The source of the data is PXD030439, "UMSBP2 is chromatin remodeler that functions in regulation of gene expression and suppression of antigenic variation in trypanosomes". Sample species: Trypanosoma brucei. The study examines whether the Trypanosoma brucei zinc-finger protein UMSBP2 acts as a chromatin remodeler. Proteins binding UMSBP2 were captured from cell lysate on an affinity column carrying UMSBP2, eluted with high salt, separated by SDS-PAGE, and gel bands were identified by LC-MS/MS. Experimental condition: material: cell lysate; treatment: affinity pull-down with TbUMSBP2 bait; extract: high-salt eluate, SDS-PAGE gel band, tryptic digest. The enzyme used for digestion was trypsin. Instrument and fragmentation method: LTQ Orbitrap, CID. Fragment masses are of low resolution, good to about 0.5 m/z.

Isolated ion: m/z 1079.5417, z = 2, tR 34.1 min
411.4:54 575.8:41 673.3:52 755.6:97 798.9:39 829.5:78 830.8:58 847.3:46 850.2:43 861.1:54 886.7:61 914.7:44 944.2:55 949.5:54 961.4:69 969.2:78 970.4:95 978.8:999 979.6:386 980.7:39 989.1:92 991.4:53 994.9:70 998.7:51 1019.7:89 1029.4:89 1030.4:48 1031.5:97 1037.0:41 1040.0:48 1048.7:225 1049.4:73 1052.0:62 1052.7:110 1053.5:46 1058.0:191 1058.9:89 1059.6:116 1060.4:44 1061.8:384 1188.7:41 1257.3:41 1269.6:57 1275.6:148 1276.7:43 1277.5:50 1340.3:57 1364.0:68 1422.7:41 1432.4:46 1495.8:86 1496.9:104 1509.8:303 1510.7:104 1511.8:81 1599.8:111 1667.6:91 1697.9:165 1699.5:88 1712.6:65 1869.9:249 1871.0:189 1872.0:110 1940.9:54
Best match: TTPSYVSFSETERLVGDAAK (prob. 0.99)
Modifications: none | Error: +4.6 ppm | Matched intensity: 42% | Protein match: Heat shock 70 kDa protein, putative (Tb07.29K4.620, Q57VR7) | Protein positions: 36-55 | Organism: Trypanosoma brucei | Observed mass: 2157.069 Da
Peak assignments:
| m/z | ion |
|---|---|
| 673.3 | y7 |
| 755.6 | y14++ |
| 829.5 | y8 |
| 970.4 | b9 |
| 978.8 | y18++ |
| 1029.4 | y19++ |
| 1059.6 | y10 |
| 1188.7 | y11 |
| 1275.6 | y12 |
| 1276.7 | y12 13C |
| 1422.7 | y13 |
| 1509.8 | y14 |
| 1510.7 | y14 13C |
| 1697.9 | b15 |
| 1869.9 | b17 |
| 1871.0 | b17 13C |
| 1940.9 | b18 |